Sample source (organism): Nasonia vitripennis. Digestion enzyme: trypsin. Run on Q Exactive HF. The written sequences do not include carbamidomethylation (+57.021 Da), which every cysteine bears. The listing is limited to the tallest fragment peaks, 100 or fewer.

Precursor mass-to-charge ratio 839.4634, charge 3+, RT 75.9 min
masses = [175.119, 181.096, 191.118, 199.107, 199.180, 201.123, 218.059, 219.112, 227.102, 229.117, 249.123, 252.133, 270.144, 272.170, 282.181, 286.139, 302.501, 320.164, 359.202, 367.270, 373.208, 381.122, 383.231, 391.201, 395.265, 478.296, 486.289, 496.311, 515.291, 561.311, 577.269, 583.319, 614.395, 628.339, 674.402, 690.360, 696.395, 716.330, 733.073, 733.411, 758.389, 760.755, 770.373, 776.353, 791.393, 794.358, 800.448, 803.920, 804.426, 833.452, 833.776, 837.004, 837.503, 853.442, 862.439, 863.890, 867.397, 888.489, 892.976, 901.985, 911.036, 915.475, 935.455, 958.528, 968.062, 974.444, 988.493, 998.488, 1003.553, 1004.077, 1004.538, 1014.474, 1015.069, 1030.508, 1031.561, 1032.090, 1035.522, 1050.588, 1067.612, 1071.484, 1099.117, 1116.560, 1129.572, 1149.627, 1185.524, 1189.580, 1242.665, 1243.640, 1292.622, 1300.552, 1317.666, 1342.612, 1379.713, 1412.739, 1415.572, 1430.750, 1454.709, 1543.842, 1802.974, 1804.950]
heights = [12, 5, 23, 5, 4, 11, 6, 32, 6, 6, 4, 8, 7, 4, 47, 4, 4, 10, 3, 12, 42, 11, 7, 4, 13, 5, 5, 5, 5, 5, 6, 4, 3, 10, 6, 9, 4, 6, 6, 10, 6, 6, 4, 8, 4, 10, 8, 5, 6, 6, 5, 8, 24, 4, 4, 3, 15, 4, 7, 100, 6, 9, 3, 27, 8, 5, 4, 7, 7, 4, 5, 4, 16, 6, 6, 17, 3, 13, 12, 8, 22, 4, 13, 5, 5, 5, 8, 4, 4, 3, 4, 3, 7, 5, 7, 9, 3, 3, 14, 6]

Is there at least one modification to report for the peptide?
Negative.

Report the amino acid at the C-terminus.
It is lysine (K).

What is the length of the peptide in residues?
24 residues.

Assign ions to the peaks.
y3 +PEK	373.208
y4 +L	486.289
y5 +K	614.395
y7 +GE	800.448
y8 +D	915.475
y9 +D	1030.508
y10 +V	1129.572
y11 +I	1242.665
y12 +H	1379.713
y12²⁺	690.360
y15²⁺ +GGL	803.920
y17 +PV	1802.974
y17²⁺	901.985
y18²⁺ +I	958.528
y19²⁺ +I	1015.069
y20²⁺ +A	1050.588
y21²⁺ +P	1099.117
y21³⁺	733.073
y22²⁺ +T	1149.627
b2 +AF	219.112
b3 +T	320.164
y17-H2O²⁺	892.976
b6-H2O	583.319
a2	191.118
parent-H2O³⁺	833.452
parent-NH3³⁺	833.776
internal TP-H2O	181.096
internal TP	199.107
internal PE	227.102
internal FT	249.123
internal TPA-H2O	252.133
internal TPA	270.144
internal PAI	282.181
internal TPAI	383.231
internal PAII	395.265
internal PVGGLH	561.311
y21³⁺ M+1	733.411
y15²⁺ M+1	804.426

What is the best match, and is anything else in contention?
AFTPAIIPVGGLHIVDDGEKLPEK
Reliability: 99%
Other candidates: none found